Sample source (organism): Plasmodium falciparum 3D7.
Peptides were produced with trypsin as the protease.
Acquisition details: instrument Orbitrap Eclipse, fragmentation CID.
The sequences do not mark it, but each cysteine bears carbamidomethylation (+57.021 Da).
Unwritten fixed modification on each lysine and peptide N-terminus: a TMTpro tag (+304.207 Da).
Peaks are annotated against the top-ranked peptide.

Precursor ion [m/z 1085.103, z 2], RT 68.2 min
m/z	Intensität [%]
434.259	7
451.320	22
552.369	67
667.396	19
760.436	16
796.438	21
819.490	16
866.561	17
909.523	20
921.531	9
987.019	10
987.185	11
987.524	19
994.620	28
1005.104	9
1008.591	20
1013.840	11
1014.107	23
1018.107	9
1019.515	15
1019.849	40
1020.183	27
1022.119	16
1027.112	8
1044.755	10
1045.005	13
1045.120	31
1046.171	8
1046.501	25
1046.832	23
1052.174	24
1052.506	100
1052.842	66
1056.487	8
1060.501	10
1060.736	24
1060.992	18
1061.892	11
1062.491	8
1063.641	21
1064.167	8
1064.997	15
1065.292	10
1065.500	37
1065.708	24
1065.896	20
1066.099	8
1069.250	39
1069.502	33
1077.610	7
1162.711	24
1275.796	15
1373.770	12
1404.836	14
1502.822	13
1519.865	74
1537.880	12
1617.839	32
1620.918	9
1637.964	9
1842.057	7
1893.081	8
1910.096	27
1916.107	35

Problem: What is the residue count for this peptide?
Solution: The peptide is 10 residues long.

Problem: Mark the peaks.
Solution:
| m/z | ion |
|---|---|
| 451.320 | y1 |
| 552.369 | y2 |
| 667.396 | y3 |
| 796.438 | y4 |
| 909.523 | y5 |
| 1008.591 | y6 |
| 434.259 | b1 |
| 866.561 | b2 |
| 994.620 | b3 |
| 1373.770 | b6 |
| 1502.822 | b7 |
| 1617.839 | b8 |
| 1077.610 | y7-H3PO4 |
| 1637.964 | y9-H3PO4 |
| 819.490 | y9-H3PO4^2 |
| 1063.641 | b4-H3PO4 |
| 1162.711 | b5-H3PO4 |
| 1275.796 | b6-H3PO4 |
| 1404.836 | b7-H3PO4 |
| 1519.865 | b8-H3PO4 |
| 760.436 | b8-H3PO4^2 |
| 1620.918 | b9-H3PO4 |

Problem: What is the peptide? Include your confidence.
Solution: EKQS(ph)VIEDTK, 0.99

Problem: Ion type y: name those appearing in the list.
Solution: y1, y2, y3, y4, y5 and y6.

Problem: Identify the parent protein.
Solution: Zinc finger protein, putative (PF3D7_1440400, Q8IL66), residues 975 to 984.

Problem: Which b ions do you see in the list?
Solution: b1, b2, b3, b6, b7 and b8.

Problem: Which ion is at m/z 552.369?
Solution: The signal at m/z 552.369 is annotated y2: the last 2 residues (TK), charge 1+.